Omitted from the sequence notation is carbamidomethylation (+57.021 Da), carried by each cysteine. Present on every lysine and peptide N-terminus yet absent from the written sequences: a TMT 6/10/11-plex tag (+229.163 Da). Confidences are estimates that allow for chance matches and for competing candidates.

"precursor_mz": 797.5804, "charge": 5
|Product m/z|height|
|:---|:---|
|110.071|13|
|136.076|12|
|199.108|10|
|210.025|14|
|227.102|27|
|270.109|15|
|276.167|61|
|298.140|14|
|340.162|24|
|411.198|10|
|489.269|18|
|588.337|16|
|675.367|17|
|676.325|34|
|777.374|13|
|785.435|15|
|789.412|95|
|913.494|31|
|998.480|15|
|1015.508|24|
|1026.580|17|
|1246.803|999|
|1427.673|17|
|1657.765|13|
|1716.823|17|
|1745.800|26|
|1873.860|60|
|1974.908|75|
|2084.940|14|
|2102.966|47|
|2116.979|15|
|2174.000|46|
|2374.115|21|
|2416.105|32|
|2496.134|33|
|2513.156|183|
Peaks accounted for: imm H (110.071); b2 (489.269); b3 (588.337); b4 (675.367); b5 (789.412); b7-NH3 (998.480); b7 (1015.508); y12 (1427.673); y14 (1657.765); y19-NH3 (2084.940)
What it could be:
- MQVSNPEAGETVPGGQAQTGASTESGRQEWSSTHPR	tentative

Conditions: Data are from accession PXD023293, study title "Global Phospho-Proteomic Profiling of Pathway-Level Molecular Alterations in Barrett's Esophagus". The sample analysed here came from Homo sapiens. Conditions of this sample: material: esophageal biopsy; multiplexed: Barrett's esophagus, paired adjacent normal and non-Barrett's control biopsies. The protease used was trypsin. The instrument was Q Exactive HF-X. Fragments with a clear isotope pattern were recalculated as singly charged ions.